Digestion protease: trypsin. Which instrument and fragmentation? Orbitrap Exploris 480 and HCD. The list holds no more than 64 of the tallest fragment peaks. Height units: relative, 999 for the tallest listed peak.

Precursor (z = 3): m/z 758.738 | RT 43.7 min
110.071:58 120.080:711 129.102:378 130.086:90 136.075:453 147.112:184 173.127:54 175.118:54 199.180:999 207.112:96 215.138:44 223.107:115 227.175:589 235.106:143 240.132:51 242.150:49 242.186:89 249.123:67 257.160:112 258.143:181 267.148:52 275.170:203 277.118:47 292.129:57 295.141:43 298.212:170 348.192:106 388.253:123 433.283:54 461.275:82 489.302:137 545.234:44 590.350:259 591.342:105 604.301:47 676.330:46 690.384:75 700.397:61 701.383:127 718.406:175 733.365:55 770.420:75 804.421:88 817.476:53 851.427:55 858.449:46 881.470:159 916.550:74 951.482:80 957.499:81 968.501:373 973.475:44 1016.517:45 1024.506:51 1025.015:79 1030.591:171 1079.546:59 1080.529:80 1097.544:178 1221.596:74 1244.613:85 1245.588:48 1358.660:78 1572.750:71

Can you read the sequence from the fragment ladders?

The precursor ion (m/z 758.738, charge 3+) has a neutral mass of 2273.192 Da.

y-ion series, C-terminus onward, starting at 19.018 (water plus a proton):
y1 147.112: +128.094 = K
y2 275.170: +128.058 = Q
y3 388.253: +113.083 = L/I
y4 489.302: +101.049 = T
y5 590.350: +101.048 = T
y6 718.406: +128.056 = Q
y7 881.470: +163.064 = Y
y8 968.501: +87.031 = S
y9 1097.544: +129.043 = E
y10 1244.613: +147.069 = F
y11 1358.660: +114.047 = N
y13 1572.750: +214.090 = a gap that could be D + V
Step from the last y ion to MH+: 701.45 = a gap, left open

Start at 1.007 (a proton) and follow the b series from the N-terminus:
b2 227.175: +226.168 = perhaps L/I + L/I
b3 298.212: +71.037 = A
b4 461.275: +163.063 = Y
b? 817.476: +356.201 = a gap, left open
b? 916.550: +99.074 = V
b? 1030.591: +114.041 = N

Joining the ladders at b 461.275 and y 1572.750: 241.18 = a gap that could be K + L/I
Joining the ladders at b 817.476 and y 1572.750: 115.02 = D

Sequence with mass gaps: {226.168}AY{241.18}DVNFESYQTTLQK. L = Leu or Ile.

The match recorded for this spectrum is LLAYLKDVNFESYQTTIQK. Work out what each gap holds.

- LL: calculated 226.168, observed 226.168
- LK: calculated 241.179, observed 241.18
Whole peptide: calculated 2273.194 Da, measured 2273.192.

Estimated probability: 99%
Peak assignments: 120.080: Imm-F, 129.102: y1-18, 130.086: y1-17, 136.075: Imm-Y, 147.112: y1, 199.180: a2, 207.112: internal-AY-28, 215.138: internal-TI, 227.175: b2, 235.106: internal-AY, 242.150: internal-IQ, 242.186: internal-LK, 249.123: internal-FE-28, 257.160: y2-18, 258.143: y2-17, 275.170: y2, 277.118: internal-FE, 292.129: internal-YQ, 298.212: b3, 348.192: internal-LAY, 388.253: y3, 433.283: a4, 461.275: b4, 489.302: y4, 590.350: y5, 700.397: y6-18, 701.383: y6-17, 718.406: y6, 817.476: b7, 881.470: y7, 916.550: b8, 951.482: y8-17, 968.501: y8, 1030.591: b9, 1097.544: y9, 1244.613: y10, 1358.660: y11, 1572.750: y13